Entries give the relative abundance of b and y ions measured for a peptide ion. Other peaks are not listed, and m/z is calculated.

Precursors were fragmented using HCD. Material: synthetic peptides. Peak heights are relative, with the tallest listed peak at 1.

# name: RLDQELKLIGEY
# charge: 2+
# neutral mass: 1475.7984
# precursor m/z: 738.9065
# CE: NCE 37
       M/Z  Intensity Annotation
   182.081      0.200         y1
   270.192      0.040         b2
   311.124      0.020         y2
   368.145      0.050         y3
   385.219      0.400         b3
   442.253      0.020       b7^2
   498.795      0.560       b8^2
   513.278      0.130         b4
   555.338      0.080       b9^2
   583.848      0.010      b10^2
   642.321      0.690         b5
   648.370      0.010      b11^2
   722.408      0.020         y6
   755.405      1.000         b6
   883.500      0.640         b7
   996.584      0.180         b8
  1109.668      0.040         b9
  1166.689      0.020        b10
//

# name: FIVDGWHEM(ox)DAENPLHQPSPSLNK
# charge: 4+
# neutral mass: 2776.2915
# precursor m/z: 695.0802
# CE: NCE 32
       M/Z  Intensity Annotation
   147.113      0.210         y1
   159.090      0.080      Imm-W
   261.156      0.980         y2
   360.228      0.030         b3
   374.240      0.060         y3
   504.267      0.250       y9^2
   558.325      0.250         y5
   609.336      0.160      y11^2
   645.357      0.050         y6
   666.357      0.150      y12^2
   687.322      0.170      y18^3
   730.878      0.030      y13^2
   742.409      1.000         y7
   766.397      0.110      y14^2
   768.355      0.270      y20^3
   802.027      0.030      b21^3
   806.698      0.200      y21^3
   823.910      0.030      y15^2
   839.722      0.610      y22^3
   870.468      0.140         y8
   877.415      0.090      y23^3
   897.428      0.070      y16^2
   961.949      0.080      y17^2
  1007.527      0.310         y9
  1030.479      0.100      y18^2
  1217.664      0.080        y11
//

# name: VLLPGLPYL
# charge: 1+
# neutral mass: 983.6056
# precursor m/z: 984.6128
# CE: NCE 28
       M/Z  Intensity Annotation
   213.160      0.120         b2
   295.165      0.060         y2
   326.244      0.080         b3
   392.218      0.820         y3
   423.297      0.020         b4
   480.318      0.570         b5
   505.302      0.100         y4
   593.402      0.430         b6
   659.376      1.000         y6
   690.455      0.010         b7
   772.460      0.200         y7
   853.518      0.050         b8
//

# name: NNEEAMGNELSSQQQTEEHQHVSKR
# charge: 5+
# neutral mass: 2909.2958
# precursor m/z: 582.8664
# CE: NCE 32
       M/Z  Intensity Annotation
   175.119      0.340         y1
   229.093      0.300         b2
   303.214      0.040         y2
   313.690      0.040       y5^2
   358.136      0.230         b3
   377.720      0.040       y6^2
   390.246      0.280         y3
   446.249      0.210       y7^2
   487.178      0.220         b4
   489.314      0.130         y4
   510.770      0.210       y8^2
   545.605      0.090      y13^3
   558.215      0.510         b5
   574.615      0.230      y14^3
   575.292      0.380       y9^2
   603.626      0.400      y15^3
   625.815      1.000      y10^2
   641.321      0.140      y16^3
   689.256      0.150         b6
   689.845      0.560      y11^2
   753.874      0.620      y12^2
   817.903      0.180      y13^2
   860.320      0.050         b8
   861.419      0.320      y14^2
   891.491      0.110         y7
   904.935      0.610      y15^2
   961.477      0.080      y16^2
   989.363      0.200         b9
  1020.533      0.050         y8
  1149.576      0.050         y9
  1250.624      0.040        y10
//

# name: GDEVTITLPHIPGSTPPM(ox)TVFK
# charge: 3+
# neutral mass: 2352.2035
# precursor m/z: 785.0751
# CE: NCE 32
       M/Z  Intensity Annotation
   147.113      0.040         y1
   173.056      0.630         b2
   197.128      0.030       y3^2
   294.181      0.130         y2
   302.098      0.870         b3
   393.250      0.030         y3
   401.167      0.130         b4
   418.223      0.080       y7^2
   502.214      0.110         b5
   589.300      0.080      y11^2
   615.298      0.020         b6
   645.842      0.030      y12^2
   714.371      0.030      y13^2
   716.346      0.010         b7
   738.385      0.060         y6
   762.898      0.290      y14^2
   819.440      0.060      y15^2
   835.438      0.320         y7
   869.963      0.080      y16^2
   926.505      0.070      y17^2
   936.486      0.050         y8
   977.029      0.190      y18^2
  1023.518      0.020         y9
  1026.564      0.030      y19^2
  1063.542      0.010        b10
  1080.539      0.050        y10
  1176.626      0.020        b11
  1177.592      1.000        y11
  1290.676      0.070        y12
  1427.735      0.020        y13
  1524.788      0.080        y14
//

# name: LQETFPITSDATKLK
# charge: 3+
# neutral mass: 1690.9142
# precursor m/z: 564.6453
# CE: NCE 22
       M/Z  Intensity Annotation
   147.113      0.010         y1
   242.150      0.300         b2
   371.193      0.040         b3
   381.721      0.020       y7^2
   432.245      0.060       y8^2
   537.314      0.170      y10^2
   560.377      0.020         y5
   610.848      0.080      y11^2
   619.309      0.070         b5
   661.372      0.140      y12^2
   675.404      0.030         y6
   716.361      0.040         b6
   725.893      1.000      y13^2
   762.436      0.070         y7
   789.922      0.150      y14^2
   829.445      0.020         b7
   863.483      0.140         y8
   976.567      0.010         y9
  1073.620      0.060        y10
//

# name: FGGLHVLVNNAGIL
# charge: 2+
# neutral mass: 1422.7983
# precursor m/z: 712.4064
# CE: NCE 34
       M/Z  Intensity Annotation
   132.102      0.100         y1
   205.097      0.040         b2
   245.186      0.240         y2
   262.119      0.050         b3
   302.207      0.020         y3
   362.711      0.020       b7^2
   412.245      0.030       b8^2
   469.266      0.150       b9^2
   512.262      0.340         b5
   526.288      0.600      b10^2
   561.806      0.230      b11^2
   590.317      0.050      b12^2
   611.330      0.670         b6
   724.414      0.550         b7
   823.482      0.560         b8
   937.525      0.440         b9
  1051.568      0.210        b10
  1122.605      0.170        b11
  1179.627      1.000        b12
  1292.711      0.020        b13
//

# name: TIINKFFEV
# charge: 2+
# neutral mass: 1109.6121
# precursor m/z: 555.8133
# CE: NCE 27
       M/Z  Intensity Annotation
   118.086      0.090         y1
   215.139      0.500         b2
   247.129      0.040         y2
   328.223      0.040         b3
   394.197      0.010         y3
   442.266      0.020         b4
   448.747      0.060       y7^2
   497.274      0.020       b8^2
   541.266      0.010         y4
   570.361      0.010         b5
   669.361      0.080         y5
   717.429      0.060         b6
   783.404      0.280         y6
   864.498      0.090         b7
   896.488      1.000         y7
   993.540      0.120         b8
  1009.572      0.010         y8
//

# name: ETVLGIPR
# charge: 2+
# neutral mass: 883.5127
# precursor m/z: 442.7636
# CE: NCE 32
       M/Z  Intensity Annotation
   175.119      0.140         y1
   231.098      0.050         b2
   272.172      0.190         y2
   330.166      0.010         b3
   385.256      0.040         y3
   442.277      1.000         y4
   555.361      0.420         y5
   654.430      0.170         y6
   755.477      0.010         y7
//

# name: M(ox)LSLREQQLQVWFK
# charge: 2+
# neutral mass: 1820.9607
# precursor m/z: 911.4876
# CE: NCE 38
       M/Z  Intensity Annotation
   147.113      0.810         y1
   261.127      0.180         b2
   294.181      1.000         y2
   348.159      0.100         b3
   480.261      0.720         y3
   501.755      0.510       b8^2
   558.298      0.120       b9^2
   579.329      0.210         y4
   617.344      0.210         b5
   764.901      0.090      b12^2
   837.970      0.100      y13^2
   874.445      0.240         b7
  1002.504      0.420         b8
  1115.588      0.380         b9
  1243.646      0.210        b10
  1342.715      0.150        b11
//